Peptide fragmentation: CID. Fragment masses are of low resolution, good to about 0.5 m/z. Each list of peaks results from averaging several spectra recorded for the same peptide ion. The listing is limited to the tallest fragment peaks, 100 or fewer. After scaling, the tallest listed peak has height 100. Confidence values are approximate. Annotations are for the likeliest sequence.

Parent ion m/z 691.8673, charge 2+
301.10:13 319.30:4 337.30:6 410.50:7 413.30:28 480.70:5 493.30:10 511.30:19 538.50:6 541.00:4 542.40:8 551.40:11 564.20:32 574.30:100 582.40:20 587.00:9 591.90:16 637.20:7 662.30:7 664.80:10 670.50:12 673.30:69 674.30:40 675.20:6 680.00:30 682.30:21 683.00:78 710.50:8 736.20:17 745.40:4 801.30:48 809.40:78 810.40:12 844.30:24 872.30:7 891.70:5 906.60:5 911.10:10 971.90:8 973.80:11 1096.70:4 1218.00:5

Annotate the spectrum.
{"y3": 319.30, "y6": 574.30, "y7": 673.30, "y7^2+": 337.30, "y8": 801.30, "y9": 872.30, "y10": 973.80, "y11^2+": 551.40, "b5": 511.30, "b6": 582.40, "b7": 710.50, "b8": 809.40, "b9": 906.60, "y3-H2O": 301.10, "y11-H2O^2+": 542.40, "y12-H2O^2+": 591.90, "b5-H2O": 493.30, "b6-H2O": 564.20, "parent-H2O^2+": 683.00, "y7 isotope": 674.30, "b8 isotope": 810.40}

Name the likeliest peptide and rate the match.
Q(-17.03)AVQTAQVPASTAK
Confidence: 99%